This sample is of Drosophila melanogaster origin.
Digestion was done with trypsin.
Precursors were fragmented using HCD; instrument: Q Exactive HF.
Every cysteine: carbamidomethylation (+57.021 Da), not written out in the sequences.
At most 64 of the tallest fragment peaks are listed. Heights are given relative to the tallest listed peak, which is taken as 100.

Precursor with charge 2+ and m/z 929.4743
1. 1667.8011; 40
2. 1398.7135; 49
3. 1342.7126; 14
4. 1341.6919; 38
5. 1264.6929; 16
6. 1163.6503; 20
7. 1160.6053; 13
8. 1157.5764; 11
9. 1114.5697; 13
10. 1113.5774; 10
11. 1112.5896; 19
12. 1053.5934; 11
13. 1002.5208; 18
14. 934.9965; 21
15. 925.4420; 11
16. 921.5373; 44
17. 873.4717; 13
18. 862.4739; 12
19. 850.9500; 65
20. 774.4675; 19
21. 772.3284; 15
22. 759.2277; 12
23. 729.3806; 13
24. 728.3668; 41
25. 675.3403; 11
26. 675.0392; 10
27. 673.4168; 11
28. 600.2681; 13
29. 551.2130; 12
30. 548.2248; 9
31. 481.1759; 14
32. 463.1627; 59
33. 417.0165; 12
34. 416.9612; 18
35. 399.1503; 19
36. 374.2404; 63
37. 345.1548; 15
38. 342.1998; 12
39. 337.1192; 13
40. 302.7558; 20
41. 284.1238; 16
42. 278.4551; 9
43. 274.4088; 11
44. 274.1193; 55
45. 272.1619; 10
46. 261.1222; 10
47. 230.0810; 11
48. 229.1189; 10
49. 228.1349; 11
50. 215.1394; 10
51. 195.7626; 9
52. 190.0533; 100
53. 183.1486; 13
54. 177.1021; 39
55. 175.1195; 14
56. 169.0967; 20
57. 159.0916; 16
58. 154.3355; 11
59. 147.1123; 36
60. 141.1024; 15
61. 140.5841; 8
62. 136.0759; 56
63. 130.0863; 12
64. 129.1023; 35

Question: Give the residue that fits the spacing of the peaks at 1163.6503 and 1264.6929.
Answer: A difference of 101.0426 is observed; it matches threonine (T), residue mass 101.0477.

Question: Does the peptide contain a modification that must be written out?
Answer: Yes, modified as follows: acetylation on the N-terminus and oxidation on M1.

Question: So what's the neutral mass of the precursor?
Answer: Mass (neutral) 1856.934 Da, computed as (m/z − 1.00728) × 2.

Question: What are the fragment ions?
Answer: 147.1123 [y1 +K] | 374.2404 [y4 +GAV] | 673.4168 [y7 +SLV] | 774.4675 [y8 +T] | 921.5373 [y9 +F] | 1163.6503 [y11 +NQ] | 1264.6929 [y12 +T] | 190.0533 [b1 +(ac)-M(ox)] | 337.1192 [b2 +F] | 481.1759 [b4 +SG] | 129.1023 [y1-H2O] | 130.0863 [y1-NH3] | 463.1627 [b4-H2O] | 228.1349 [internal VGA] | 272.1619 [internal GLT]

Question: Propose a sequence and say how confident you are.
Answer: (ac)-M(ox)FSGLTNQFTSLVGAVK - 99%